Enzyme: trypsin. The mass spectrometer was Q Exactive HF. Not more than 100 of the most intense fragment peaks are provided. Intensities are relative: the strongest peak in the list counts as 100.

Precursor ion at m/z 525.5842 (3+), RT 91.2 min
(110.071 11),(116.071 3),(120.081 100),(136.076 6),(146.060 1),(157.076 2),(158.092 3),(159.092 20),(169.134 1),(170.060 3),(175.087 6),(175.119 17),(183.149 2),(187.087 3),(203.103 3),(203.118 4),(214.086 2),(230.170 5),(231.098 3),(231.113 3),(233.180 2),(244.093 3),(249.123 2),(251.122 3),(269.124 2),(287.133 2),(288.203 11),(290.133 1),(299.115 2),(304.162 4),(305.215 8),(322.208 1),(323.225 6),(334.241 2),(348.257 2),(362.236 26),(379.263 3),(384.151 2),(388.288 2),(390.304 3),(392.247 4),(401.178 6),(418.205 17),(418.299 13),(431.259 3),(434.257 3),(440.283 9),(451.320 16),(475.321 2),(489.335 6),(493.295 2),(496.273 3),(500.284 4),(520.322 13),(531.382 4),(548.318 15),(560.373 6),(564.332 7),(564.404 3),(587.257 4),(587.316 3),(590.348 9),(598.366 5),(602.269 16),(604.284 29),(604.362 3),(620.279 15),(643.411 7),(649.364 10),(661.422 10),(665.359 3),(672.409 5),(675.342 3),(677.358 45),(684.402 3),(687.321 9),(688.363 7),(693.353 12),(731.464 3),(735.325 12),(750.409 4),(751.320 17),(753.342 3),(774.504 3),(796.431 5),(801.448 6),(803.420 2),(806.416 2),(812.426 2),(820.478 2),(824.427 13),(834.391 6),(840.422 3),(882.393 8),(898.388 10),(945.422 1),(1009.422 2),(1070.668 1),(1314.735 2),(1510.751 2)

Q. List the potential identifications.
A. [TMTpro]-GWEFM[Oxidation]WNER (0.99)

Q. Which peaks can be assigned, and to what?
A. immonium F = 120.08 | b(3) = 677.36 | y(4) = 604.28 | b(1) = 362.24 | immonium W = 159.09 | y(1) = 175.12 | y(5) = 751.32 | y(3) = 418.21 | b(2) = 548.32 | a(2) = 520.32 | b(4) = 824.43 | a(3) = 649.36 | y(6) = 898.39 | y(5)-CH4SO = 687.32 | whole tag = 305.22 | y(6)-CH4SO = 834.39 | y(3)-NH3 = 401.18 | a(4) = 796.43 | y(4)-NH3 = 587.26 | y(2) = 304.16 | y(1)-NH3 = 158.09 | int(NE) = 244.09 | y(2)-NH3 = 287.13 | a(1) = 334.24 | y(7)-H2O = 1009.42 | b(4)-H2O = 806.42